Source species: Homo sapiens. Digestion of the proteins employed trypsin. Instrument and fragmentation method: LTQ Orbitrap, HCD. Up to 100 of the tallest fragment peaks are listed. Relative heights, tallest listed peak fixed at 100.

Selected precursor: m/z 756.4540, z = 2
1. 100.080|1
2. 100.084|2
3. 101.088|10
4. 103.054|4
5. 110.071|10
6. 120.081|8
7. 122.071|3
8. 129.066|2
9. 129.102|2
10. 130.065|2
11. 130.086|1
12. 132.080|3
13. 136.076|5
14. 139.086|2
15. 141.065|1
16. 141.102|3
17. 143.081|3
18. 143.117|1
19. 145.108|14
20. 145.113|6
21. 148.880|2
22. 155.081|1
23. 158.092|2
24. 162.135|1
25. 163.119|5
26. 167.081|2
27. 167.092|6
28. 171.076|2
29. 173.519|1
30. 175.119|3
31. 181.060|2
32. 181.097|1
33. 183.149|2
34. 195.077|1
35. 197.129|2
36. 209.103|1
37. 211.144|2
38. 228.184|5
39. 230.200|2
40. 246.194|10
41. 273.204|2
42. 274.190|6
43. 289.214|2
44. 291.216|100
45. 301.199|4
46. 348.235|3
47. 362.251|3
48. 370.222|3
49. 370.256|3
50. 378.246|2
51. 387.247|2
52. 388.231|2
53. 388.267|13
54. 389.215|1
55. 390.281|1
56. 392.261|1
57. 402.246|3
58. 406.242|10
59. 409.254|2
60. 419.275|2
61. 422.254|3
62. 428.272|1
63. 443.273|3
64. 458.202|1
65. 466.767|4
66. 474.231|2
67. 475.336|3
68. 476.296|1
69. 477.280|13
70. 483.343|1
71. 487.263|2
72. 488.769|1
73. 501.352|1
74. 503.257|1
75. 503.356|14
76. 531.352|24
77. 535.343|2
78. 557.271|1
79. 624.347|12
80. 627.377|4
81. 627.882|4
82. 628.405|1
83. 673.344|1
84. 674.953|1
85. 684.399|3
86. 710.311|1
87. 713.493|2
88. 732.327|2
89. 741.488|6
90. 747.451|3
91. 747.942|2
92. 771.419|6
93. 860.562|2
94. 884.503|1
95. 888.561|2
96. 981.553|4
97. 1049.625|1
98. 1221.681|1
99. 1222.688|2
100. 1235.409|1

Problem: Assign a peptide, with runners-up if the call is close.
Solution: (itraq4)-NK(itraq4)PLFFADK(itraq4) [99%]

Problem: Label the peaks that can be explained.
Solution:
  120.081 imm. F
  183.149 int. PL-CO
  211.144 int. PL
  273.204 y1-H2O
  274.190 y1-NH3
  291.216 y1
  370.256 int. K(itraq4)P
  388.231 y2-H2O
  389.215 y2-NH3
  406.242 y2
  477.280 y3
  483.343 int. K(itraq4)PL
  503.356 a2
  531.352 b2
  624.347 y4
  627.377 y8 2+
  627.882 y8 2+ isotope
  628.405 b3
  713.493 a4
  741.488 b4
  747.451 parent-H2O 2+
  747.942 parent-NH3 2+
  771.419 y5
  860.562 a5
  884.503 y6
  888.561 b5
  981.553 y7
  1221.681 b8
  1222.688 b8 isotope